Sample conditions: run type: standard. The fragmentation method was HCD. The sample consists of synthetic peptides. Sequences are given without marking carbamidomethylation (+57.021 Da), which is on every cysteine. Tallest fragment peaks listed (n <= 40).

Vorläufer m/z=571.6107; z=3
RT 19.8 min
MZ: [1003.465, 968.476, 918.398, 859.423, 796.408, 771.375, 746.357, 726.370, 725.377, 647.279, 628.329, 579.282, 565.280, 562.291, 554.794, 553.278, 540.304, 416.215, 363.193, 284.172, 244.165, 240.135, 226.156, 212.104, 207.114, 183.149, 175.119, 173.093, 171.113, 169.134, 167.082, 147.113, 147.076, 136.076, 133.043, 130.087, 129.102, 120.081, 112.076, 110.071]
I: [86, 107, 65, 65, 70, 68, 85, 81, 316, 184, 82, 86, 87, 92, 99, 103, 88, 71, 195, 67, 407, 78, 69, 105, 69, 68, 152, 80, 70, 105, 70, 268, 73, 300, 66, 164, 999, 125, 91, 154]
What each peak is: 110.071 immonium H, 129.102 y1-H2O, 130.087 y1-NH3, 133.043 immonium C(cam), 147.113 y1, 284.172 y2, 363.193 y6++, 562.291 y11++, 628.329 y5, 647.279 b7, 725.377 y6, 746.357 b8, 796.408 y7
Assignment: KMDGASGVNGAPCALHK
Conf.: 99%
Molecular formula: C70H117N23O23S2
Precursor error: -1.8 ppm
Share of listed intensity explained: 49%
Bonds covered: 8 of 16